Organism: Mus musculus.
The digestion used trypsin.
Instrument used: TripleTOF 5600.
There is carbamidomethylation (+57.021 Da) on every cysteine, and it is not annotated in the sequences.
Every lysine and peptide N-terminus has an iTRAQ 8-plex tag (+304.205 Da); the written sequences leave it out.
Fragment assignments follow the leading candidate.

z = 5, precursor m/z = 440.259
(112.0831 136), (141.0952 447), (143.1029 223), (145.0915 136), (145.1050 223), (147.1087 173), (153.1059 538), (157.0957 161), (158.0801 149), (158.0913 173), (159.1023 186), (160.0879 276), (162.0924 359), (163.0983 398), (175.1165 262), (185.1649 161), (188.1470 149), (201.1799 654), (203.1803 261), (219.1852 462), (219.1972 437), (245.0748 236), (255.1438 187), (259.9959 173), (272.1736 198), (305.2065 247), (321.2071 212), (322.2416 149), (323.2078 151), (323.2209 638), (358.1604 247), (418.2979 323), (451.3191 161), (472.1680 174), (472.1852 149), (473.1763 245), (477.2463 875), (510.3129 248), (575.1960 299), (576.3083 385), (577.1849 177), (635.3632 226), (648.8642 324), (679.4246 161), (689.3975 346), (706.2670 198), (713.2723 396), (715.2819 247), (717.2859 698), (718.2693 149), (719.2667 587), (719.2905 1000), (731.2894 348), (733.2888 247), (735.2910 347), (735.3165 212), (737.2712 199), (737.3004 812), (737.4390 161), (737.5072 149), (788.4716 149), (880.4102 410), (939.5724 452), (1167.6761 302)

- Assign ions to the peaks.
  175.1165 is y1 +R | 477.2463 is y5 | 576.3083 is y6 +V | 689.3975 is y7 +L | 788.4716 is y8 +V | 737.5072 is b1 +K | 939.5724 is b3 +SD | 1167.6761 is b5 +ID | 648.8642 is b6++ +E | 158.0913 is y1-NH3

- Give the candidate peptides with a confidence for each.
  KSDIDEIVLVGGSTR (very high, 99%)